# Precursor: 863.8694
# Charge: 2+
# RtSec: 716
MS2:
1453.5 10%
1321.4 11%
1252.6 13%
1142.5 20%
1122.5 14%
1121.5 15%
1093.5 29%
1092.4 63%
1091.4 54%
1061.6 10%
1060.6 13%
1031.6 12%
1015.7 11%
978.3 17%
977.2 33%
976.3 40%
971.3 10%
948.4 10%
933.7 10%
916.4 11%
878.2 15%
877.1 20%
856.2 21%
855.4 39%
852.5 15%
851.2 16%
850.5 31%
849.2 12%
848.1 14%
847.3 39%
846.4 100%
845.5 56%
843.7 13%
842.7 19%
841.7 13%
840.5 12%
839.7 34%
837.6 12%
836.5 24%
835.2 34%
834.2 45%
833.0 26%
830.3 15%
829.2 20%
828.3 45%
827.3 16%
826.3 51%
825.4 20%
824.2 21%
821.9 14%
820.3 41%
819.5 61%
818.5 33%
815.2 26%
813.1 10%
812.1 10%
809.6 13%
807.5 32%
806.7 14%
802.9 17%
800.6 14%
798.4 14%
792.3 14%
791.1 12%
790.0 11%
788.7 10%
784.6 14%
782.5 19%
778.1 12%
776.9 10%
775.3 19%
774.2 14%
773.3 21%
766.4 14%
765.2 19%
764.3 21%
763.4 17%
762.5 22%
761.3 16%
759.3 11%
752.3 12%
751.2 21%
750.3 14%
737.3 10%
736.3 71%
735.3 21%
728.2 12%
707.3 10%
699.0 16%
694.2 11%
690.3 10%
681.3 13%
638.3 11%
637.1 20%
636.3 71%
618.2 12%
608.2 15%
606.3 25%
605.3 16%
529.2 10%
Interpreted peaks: 636.3 y5, 751.2 y6 +D, 850.5 y7 +V, 1121.5 y10 +GTI, 606.3 b4, 764.3 b6 +GT, 976.3 b8 +IV, 1091.4 b9 +D, 1321.4 b11-NH3, 637.1 y5 iso1, 752.3 y6 iso1
Peptide call: C[+57.0215]RC[+57.0215]EGTIVDC[+57.0215]SNQK
Posterior probability: 90%
Chemical formula: C65H111N23O26S3 | Precursor mass error: +0.6 ppm | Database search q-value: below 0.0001 | Measured neutral mass: 1725.724 Da | Residues the ladder does not order: C1-E4, G5-T6, C10-K14

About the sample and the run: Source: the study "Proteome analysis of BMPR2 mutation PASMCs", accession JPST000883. The sample derives from Mus musculus. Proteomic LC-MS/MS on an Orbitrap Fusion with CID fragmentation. Sample details: material: pulmonary artery smooth muscle cells; genotype: BMPR2 mutant, PERK conditional knockout; treatment: hypoxia. Digestion enzyme: trypsin. Spectra were acquired on Orbitrap Fusion ETD. Fragment m/z values are accurate only to about 0.5.